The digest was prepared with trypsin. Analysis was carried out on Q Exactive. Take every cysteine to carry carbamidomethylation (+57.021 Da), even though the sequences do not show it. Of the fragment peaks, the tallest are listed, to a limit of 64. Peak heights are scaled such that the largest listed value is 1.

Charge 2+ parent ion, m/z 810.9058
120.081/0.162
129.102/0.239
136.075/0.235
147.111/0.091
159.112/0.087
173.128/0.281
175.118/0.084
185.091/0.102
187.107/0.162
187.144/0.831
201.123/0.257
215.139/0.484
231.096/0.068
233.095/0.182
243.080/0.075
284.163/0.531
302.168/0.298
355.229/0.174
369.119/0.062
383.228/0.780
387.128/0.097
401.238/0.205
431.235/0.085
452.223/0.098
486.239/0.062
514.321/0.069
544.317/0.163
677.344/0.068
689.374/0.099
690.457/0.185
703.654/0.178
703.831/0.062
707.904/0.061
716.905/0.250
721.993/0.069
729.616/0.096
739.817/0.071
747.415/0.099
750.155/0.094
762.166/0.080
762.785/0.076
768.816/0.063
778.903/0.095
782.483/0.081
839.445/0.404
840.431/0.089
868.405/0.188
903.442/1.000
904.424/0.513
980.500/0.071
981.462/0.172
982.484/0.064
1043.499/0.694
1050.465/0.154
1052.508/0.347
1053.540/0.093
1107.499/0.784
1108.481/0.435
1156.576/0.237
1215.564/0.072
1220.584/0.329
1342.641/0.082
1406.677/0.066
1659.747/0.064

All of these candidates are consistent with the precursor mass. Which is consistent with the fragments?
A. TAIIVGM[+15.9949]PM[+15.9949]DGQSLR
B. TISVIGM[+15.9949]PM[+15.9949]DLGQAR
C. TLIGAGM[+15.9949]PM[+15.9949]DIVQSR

Pick B, TISVIGM[+15.9949]PM[+15.9949]DLGQAR.

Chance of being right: 99%
Explained peaks: {"175.118": "y1", "431.235": "y4", "544.317": "y5", "903.442": "y8", "452.223": "y8²⁺", "1050.465": "y9", "1107.499": "y10", "1220.584": "y11", "1406.677": "y13", "703.831": "y13²⁺", "215.139": "b2", "302.168": "b3", "401.238": "b4", "514.321": "b5", "1156.576": "y11-CH4SO", "284.163": "b3-H2O", "383.228": "b4-H2O", "187.144": "a2", "778.903": "prec-CH4SO²⁺", "159.112": "internal SV-CO", "173.128": "internal IS-CO", "187.107": "internal SV", "201.123": "internal IS"}